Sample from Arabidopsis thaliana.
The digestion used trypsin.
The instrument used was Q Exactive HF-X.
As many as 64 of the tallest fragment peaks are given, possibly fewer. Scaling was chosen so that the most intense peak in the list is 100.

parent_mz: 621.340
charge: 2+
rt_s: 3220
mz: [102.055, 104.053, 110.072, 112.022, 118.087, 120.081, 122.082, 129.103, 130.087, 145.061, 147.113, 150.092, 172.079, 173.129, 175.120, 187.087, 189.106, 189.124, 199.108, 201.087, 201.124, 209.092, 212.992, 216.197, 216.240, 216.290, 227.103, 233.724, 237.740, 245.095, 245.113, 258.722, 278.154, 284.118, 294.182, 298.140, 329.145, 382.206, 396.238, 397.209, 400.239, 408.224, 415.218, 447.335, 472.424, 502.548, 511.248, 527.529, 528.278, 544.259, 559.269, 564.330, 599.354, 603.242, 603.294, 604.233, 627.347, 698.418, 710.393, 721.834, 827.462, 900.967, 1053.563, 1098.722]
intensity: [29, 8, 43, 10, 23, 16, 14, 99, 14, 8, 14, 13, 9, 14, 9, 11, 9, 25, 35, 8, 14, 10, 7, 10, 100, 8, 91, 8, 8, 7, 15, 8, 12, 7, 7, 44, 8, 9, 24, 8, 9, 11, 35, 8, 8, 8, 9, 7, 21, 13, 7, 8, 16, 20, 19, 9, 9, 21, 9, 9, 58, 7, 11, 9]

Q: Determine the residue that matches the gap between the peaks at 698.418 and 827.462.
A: The gap equals 129.044 and corresponds to glutamate (E), which has a residue mass of 129.043.

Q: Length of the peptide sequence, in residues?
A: A total of 12 residues.

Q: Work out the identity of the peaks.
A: {"118.087": "y1+", "189.124": "y2+", "415.218": "y4+", "544.259": "y5+", "201.124": "b2+", "599.354": "b6+", "698.418": "b7+", "827.462": "b8+", "1053.563": "b10+", "397.209": "y4-H2O+", "173.129": "a2+", "298.140": "internal PEA", "102.055": "immonium E"}

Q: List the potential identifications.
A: VTVKGNVEPEAV
ID confidence: very high, 99%
Also possible: none close